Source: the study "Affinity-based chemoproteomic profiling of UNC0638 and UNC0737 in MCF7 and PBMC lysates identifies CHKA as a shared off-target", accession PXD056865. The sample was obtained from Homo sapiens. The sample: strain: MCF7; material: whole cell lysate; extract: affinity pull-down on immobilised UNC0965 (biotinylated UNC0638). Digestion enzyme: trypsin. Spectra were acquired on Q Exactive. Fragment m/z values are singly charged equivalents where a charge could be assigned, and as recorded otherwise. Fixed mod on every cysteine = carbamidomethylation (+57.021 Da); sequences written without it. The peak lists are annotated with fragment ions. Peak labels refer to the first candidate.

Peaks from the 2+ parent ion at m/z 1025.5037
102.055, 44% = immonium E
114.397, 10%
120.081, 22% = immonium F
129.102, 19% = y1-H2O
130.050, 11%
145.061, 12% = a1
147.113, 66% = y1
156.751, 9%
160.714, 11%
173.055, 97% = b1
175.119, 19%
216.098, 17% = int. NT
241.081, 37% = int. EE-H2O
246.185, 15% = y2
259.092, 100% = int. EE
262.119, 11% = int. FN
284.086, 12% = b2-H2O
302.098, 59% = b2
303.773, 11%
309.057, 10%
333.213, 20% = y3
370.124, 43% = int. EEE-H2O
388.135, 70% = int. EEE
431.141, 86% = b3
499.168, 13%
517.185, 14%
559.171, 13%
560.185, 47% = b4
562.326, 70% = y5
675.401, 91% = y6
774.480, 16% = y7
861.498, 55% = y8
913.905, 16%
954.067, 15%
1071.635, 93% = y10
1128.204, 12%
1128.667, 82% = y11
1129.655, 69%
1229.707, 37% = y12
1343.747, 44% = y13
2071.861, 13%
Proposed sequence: [+43.0058]-EEEEFNTGPLSVLTQSVK
Match confidence: 50%
Lower-ranked matches: -
Measured neutral mass: 2048.993 Da